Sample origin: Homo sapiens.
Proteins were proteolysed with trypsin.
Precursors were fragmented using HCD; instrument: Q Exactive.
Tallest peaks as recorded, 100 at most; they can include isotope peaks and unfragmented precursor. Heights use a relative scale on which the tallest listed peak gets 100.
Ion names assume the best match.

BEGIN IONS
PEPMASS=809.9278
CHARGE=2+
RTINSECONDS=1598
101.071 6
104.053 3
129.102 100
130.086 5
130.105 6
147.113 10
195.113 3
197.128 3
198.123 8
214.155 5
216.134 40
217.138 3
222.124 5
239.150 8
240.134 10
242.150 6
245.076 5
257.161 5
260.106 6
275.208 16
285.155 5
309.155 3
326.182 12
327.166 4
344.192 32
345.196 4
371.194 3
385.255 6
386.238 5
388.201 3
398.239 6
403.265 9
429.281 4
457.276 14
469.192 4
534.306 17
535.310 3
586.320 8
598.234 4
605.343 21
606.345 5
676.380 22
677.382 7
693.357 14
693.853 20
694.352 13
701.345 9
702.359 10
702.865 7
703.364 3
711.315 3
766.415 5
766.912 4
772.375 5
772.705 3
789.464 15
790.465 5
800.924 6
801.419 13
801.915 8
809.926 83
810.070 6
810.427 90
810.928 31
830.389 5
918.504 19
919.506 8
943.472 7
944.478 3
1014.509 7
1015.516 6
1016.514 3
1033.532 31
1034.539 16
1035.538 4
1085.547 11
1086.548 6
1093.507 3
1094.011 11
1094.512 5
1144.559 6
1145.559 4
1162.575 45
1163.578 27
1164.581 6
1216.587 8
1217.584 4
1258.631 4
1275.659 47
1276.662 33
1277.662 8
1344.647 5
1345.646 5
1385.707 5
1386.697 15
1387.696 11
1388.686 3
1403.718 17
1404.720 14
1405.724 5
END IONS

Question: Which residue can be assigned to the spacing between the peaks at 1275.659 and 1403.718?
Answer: Measured gap 128.059 versus residue mass 128.059: a match to glutamine (Q).

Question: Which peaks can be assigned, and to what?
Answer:
147.11 y1
275.21 y2
403.27 y3
534.31 y4
605.34 y5
676.38 y6
789.46 y7
918.50 y8
1033.53 y9
1162.58 y10
1275.66 y11
1403.72 y12
702.36 y12²⁺
766.42 y13²⁺
216.13 b2
344.19 b3
457.28 b4
586.32 b5
701.35 b6
830.39 b7
943.47 b8
1014.51 b9
1085.55 b10
1216.59 b11
1344.65 b12
129.10 y1-H2O
130.09 y1-NH3
385.26 y3-H2O
386.24 y3-NH3
1144.56 y10-H2O
1258.63 y11-NH3
1385.71 y12-H2O
1386.70 y12-NH3
693.36 y12-H2O²⁺
693.85 y12-NH3²⁺
198.12 b2-H2O
326.18 b3-H2O
327.17 b3-NH3
429.28 a4
800.92 precursor-H2O²⁺
801.42 precursor-NH3²⁺
809.93 precursor²⁺
214.16 internal QL-CO
242.15 internal QL
245.08 internal ED
257.16 internal KQ
260.11 internal MQ
371.19 internal QLE
388.20 internal MQK
101.07 imm. Q
104.05 imm. M
130.11 y1-H2O iso1
217.14 b2 iso1
345.20 b3 iso1
535.31 y4 iso1
606.35 y5 iso1
677.38 y6 iso1
694.35 y12-NH3²⁺ iso1
702.87 y12²⁺ iso1
703.36 y12²⁺ iso2
766.91 y13²⁺ iso1
790.47 y7 iso1
801.92 precursor-NH3²⁺ iso1
810.43 precursor²⁺ iso1
810.93 precursor²⁺ iso2
919.51 y8 iso1
944.48 b8 iso1
1015.52 b9 iso1
1016.51 b9 iso2
1034.54 y9 iso1
1035.54 y9 iso2
1086.55 b10 iso1
1145.56 y10-H2O iso1
1163.58 y10 iso1
1164.58 y10 iso2
1217.58 b11 iso1
1276.66 y11 iso1
1277.66 y11 iso2
1345.65 b12 iso1
1387.70 y12-NH3 iso1
1404.72 y12 iso1
1405.72 y12 iso2

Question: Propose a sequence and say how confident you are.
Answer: SKQLEDELAAMQKK (confident)

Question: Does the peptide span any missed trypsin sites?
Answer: 2 altogether: after K2 and K13.